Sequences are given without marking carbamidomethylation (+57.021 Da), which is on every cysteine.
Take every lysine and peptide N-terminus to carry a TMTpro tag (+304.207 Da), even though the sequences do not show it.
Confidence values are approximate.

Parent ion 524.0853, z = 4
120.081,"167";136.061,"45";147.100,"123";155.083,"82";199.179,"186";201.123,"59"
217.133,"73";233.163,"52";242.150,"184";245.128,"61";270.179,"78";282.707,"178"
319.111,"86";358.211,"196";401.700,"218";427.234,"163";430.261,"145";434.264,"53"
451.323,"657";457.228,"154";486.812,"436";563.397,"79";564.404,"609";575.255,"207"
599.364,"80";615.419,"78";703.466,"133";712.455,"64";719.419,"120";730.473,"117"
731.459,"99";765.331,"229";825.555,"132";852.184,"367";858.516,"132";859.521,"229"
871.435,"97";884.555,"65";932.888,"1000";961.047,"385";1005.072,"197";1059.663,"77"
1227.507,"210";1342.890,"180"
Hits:
1. EALLQISIPFLLK	high, 90%
Calculated monoisotopic mass: 2092.3157 Da | Error: -1.7 ppm | Explained intensity: 28% | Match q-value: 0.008 | Stretches of unproven order: A2-L4, I6-L11
Peak assignments:
120.081	F immonium
282.707	y2(2+)
358.211	internal-IPF
434.264	b1
451.323	y1
564.404	y2
703.466	a4
731.459	b4
859.521	b5

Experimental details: Sample organism: Homo sapiens. The digest was prepared with trypsin. Which instrument and fragmentation? Orbitrap Astral and HCD.